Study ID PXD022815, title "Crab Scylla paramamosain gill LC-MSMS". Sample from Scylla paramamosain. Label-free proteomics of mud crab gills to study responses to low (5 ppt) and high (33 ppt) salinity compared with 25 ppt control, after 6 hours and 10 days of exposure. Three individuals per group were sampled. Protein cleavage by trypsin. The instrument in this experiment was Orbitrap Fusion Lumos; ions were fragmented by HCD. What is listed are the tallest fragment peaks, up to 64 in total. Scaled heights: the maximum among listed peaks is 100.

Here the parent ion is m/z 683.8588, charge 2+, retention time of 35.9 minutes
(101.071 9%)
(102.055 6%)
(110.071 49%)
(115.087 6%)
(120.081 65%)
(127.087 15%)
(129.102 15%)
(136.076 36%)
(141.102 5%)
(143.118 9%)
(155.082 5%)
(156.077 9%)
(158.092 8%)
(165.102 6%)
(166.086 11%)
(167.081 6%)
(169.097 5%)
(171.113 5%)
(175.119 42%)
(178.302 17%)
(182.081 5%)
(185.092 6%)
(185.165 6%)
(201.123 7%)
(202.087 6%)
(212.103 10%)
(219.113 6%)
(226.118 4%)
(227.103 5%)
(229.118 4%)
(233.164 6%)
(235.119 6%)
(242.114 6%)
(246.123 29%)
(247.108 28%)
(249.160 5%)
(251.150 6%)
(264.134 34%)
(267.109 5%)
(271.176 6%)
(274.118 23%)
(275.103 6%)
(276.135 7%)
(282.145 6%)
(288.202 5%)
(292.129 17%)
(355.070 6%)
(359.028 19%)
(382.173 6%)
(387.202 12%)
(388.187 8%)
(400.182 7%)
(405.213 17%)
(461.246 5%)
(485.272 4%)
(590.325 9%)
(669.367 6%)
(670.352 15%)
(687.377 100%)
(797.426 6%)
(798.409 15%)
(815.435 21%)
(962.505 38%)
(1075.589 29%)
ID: QYLFQPGSSALR
Estimated confidence: firm
Molecular formula: C62H95N17O18; Calculated monoisotopic mass: 1365.7041 Da; Explained intensity: 63%; Taxon: Scylla paramamosain; Observed mass: 1365.703 Da; Termini: one end was not made by the enzyme
Peaks accounted for:
* 175.12 = y(1)
* 288.20 = y(2)
* 590.33 = y(6)
* 687.38 = y(7)
* 815.44 = y(8)
* 962.51 = y(9)
* 1075.59 = y(10)
* 292.13 = b(2)
* 405.21 = b(3)
* 158.09 = y(1)-NH3
* 271.18 = y(2)-NH3
* 669.37 = y(7)-H2O
* 670.35 = y(7)-NH3
* 797.43 = y(8)-H2O
* 798.41 = y(8)-NH3
* 274.12 = b(2)-H2O
* 275.10 = b(2)-NH3
* 387.20 = b(3)-H2O
* 388.19 = b(3)-NH3
* 101.07 = a(1)
* 264.13 = a(2)
* 127.09 = int. PG-CO
* 155.08 = int. PG
* 226.12 = int. QP
* 242.11 = int. PGS
* 276.14 = int. FQ
* 400.18 = int. PGSSA
* 120.08 = F immonium
* 136.08 = Y immonium